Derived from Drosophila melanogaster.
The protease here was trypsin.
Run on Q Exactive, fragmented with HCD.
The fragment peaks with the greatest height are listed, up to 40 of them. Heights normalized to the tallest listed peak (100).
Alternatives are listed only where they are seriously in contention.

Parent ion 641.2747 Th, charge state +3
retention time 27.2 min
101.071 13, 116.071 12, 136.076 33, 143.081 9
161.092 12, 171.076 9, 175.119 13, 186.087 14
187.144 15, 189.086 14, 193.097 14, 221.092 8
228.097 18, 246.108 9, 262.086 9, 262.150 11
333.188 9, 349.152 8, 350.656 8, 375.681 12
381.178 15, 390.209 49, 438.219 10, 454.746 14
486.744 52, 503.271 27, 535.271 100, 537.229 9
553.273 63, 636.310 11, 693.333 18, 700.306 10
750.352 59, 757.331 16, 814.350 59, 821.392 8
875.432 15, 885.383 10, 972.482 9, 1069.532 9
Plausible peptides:
* STGYQGQSGGGGAGGM[Oxidation]YGASR, 99%
Elemental formula: C76H116N26O31S; Calculated monoisotopic mass: 1920.8021 Da; Precursor mass error: +0.1 ppm; Share of listed intensity explained: 63%; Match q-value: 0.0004; Protein's organism: Drosophila melanogaster; Measured neutral mass: 1920.802 Da
Ions assigned: 101.071 [immonium Q], 136.076 [immonium Y], 161.092 [a2], 171.076 [b2-H2O], 175.119 [y1], 186.087 [internal QG], 189.086 [b2], 193.097 [internal GY-CO], 221.092 [internal GY], 228.097 [b3-H2O], 246.108 [b3], 262.086 [internal GGM[Oxidation]], 262.150 [y2], 333.188 [y3], 349.152 [internal GYQ], 350.656 [y6(2+)], 390.209 [y4], 537.229 [b5], 553.273 [y5], 636.310 [y6-CH4SO], 693.333 [y7-CH4SO], 700.306 [y6], 750.352 [y8-CH4SO], 757.331 [y7], 814.350 [y8], 821.392 [y9-CH4SO], 885.383 [y9]